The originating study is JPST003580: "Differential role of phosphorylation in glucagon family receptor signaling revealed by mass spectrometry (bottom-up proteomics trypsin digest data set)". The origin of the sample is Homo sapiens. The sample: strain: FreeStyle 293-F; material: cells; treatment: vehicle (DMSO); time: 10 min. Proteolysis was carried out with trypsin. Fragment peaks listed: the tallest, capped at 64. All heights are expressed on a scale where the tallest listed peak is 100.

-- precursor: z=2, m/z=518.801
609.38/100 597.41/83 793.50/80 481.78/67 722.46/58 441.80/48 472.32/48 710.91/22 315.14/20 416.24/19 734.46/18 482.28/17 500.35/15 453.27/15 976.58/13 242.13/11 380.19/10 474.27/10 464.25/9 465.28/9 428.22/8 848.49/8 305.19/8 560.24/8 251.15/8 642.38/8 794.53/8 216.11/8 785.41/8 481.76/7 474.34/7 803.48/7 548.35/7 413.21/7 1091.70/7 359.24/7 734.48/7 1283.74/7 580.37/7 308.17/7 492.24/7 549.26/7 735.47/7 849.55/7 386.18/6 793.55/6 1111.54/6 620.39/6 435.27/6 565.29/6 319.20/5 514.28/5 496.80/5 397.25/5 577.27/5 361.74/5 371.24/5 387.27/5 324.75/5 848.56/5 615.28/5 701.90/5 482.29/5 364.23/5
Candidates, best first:
- [+57.0215]-WALHILAR | 0.85
Mods: carbamidomethylation on the N-terminus; Formula: C49H77N15O10; Cleavages seen: 5 of 7; Source protein: Importin-7 (IPO7, O95373); Position in protein: 263-270; Organism: Homo sapiens; Residues the ladder does not order: L6-R8
Marked peaks:
609.38/100 [y(5)] 597.41/83 [unknown] 793.50/80 [y(7)] 481.78/67 [unknown] 722.46/58 [y(6)] 441.80/48 [unknown] 472.32/48 [y(4)] 710.91/22 [unknown] 315.14/20 [b(2)] 416.24/19 [unknown] 734.46/18 [unknown] 482.28/17 [unknown] 500.35/15 [unknown] 453.27/15 [unknown] 976.58/13 [unknown] 242.13/11 [unknown] 380.19/10 [unknown] 474.27/10 [unknown] 464.25/9 [unknown] 465.28/9 [unknown] 428.22/8 [b(3)] 848.49/8 [unknown] 305.19/8 [unknown] 560.24/8 [unknown] 251.15/8 [unknown] 642.38/8 [unknown] 794.53/8 [unknown] 216.11/8 [a(1)] 785.41/8 [unknown] 481.76/7 [unknown] 474.34/7 [unknown] 803.48/7 [unknown] 548.35/7 [unknown] 413.21/7 [unknown] 1091.70/7 [unknown] 359.24/7 [y(3)] 734.48/7 [unknown] 1283.74/7 [unknown] 580.37/7 [unknown] 308.17/7 [unknown] 492.24/7 [unknown] 549.26/7 [unknown] 735.47/7 [unknown] 849.55/7 [unknown] 386.18/6 [unknown] 793.55/6 [unknown] 1111.54/6 [unknown] 620.39/6 [unknown] 435.27/6 [ALHI internal] 565.29/6 [unknown] 319.20/5 [unknown] 514.28/5 [unknown] 496.80/5 [unknown] 397.25/5 [y(7) 2+] 577.27/5 [unknown] 361.74/5 [y(6) 2+] 371.24/5 [unknown] 387.27/5 [unknown] 324.75/5 [unknown] 848.56/5 [unknown] 615.28/5 [unknown] 701.90/5 [unknown] 482.29/5 [unknown] 364.23/5 [LHI internal]